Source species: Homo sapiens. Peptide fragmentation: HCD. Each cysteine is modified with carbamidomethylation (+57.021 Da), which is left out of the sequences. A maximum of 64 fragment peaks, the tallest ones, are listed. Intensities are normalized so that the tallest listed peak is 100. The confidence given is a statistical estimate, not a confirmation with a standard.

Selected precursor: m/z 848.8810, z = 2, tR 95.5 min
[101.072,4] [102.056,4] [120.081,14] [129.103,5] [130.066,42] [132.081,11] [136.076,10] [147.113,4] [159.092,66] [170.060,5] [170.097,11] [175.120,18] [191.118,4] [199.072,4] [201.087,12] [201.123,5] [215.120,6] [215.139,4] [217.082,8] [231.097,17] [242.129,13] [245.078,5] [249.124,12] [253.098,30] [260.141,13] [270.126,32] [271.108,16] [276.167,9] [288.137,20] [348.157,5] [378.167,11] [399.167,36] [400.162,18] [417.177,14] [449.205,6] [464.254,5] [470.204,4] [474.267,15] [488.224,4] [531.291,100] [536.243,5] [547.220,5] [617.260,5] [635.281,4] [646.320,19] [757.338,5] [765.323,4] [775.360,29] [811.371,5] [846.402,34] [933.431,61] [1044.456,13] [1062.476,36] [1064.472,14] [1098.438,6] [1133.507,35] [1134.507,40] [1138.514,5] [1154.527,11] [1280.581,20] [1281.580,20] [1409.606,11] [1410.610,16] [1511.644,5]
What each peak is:
ion	m/z
y5	531.291
imm W	159.092
y9	933.431
y11 isotope	1134.507
y10	1062.476
b3-H2O	399.167
y11	1133.507
y8	846.402
b2-H2O	270.126
y7	775.360
y12 isotope	1281.580
b2	288.137
y12	1280.581
y6	646.320
y1	175.120
int. TE	231.097
y13 isotope	1410.610
y4	474.267
b3	417.177
imm F	120.081
y10-H2O	1044.456
a2	260.141
int. AE	201.087
y13	1409.606
int. TEF	378.167
y2	276.167
int. ES	217.082
int. TEFA	449.205
int. ED	245.078
int. EFA	348.157
y7-H2O	757.338
imm E	102.056
b5	635.281
int. ES-H2O	199.072
Sequence: WTEFAESAEDGPTTR [very high]
Mods: none
Elemental formula: C73H105N19O28
Matched intensity: 73%
Bond coverage: 12 of 14
Protein: Beta-ureidopropionase (UPB1, Q9UBR1)
Position in protein: 135-149
Taxon: Homo sapiens
Residues whose order the peaks leave open: W1-T2, P12-T13